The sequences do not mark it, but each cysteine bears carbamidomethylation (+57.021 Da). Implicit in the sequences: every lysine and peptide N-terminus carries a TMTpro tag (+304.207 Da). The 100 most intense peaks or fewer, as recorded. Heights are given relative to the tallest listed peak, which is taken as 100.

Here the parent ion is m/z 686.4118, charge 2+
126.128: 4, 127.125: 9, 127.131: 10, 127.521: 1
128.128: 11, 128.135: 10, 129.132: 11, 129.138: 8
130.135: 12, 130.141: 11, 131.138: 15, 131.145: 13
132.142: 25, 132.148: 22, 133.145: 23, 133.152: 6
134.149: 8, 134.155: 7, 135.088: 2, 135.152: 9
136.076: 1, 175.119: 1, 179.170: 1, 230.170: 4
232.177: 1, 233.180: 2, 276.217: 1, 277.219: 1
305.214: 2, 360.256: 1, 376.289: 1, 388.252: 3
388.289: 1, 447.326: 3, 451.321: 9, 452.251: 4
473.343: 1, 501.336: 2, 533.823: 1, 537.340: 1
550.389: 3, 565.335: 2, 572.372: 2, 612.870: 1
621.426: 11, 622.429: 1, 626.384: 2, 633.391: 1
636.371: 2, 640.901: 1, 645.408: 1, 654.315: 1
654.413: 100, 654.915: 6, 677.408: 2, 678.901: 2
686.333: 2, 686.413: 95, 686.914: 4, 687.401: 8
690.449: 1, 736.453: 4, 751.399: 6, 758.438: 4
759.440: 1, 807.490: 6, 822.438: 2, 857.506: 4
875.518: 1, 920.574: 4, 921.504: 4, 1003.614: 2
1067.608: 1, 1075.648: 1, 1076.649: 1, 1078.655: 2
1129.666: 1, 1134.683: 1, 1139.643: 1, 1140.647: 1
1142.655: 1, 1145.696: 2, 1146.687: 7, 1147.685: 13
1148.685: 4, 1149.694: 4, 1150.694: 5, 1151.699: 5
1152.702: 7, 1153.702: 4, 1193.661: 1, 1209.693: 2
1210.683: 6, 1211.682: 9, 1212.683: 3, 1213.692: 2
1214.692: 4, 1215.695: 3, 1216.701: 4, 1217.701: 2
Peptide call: M(ox)IADAVK (confidence 99%)
Precursor mass error: +0.1 ppm
Matched intensity: 79%
Backbone bonds with an ion: 6 of 6
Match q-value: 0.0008
Measured neutral mass: 1370.809 Da
Peptide ends: one end was not made by the enzyme
Residues the ladder does not order: none
Explained peaks: reporter ion (126.128); reporter ion (127.125); reporter ion (127.131); reporter ion (128.128); reporter ion (128.135); reporter ion (129.132); reporter ion (129.138); reporter ion (130.135); reporter ion (130.141); reporter ion (131.138); reporter ion (131.145); reporter ion (132.142); reporter ion (132.148); reporter ion (133.145); reporter ion (133.152); reporter ion (134.149); reporter ion (134.155); reporter ion (135.152); cleaved tag (305.214); y1 (451.321); b1 (452.251); b2-64 (501.336); a2 (537.340); y2 (550.389); b2 (565.335); b3-64 (572.372); y3 (621.426); y3 M+1 (622.429); b3 (636.371); prec-64^2+ (654.413); prec-64^2+ M+1 (654.915); prec-18^2+ (677.408); prec^2+ (686.413); prec^2+ M+1 (686.914); b4-64 (687.401); y4 (736.453); b4 (751.399); b5-64 (758.438); b5-64 M+1 (759.440); y5 (807.490); b5 (822.438); b6-64 (857.506); y6 (920.574); b6 (921.504)

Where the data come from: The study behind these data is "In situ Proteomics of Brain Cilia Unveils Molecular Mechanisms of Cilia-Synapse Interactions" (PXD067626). The sample is from Mus musculus. The sample: extract: streptavidin-enriched biotinylated proteins; fraction: fraction 7. Proteolysis was carried out with trypsin. Fragmented using HCD.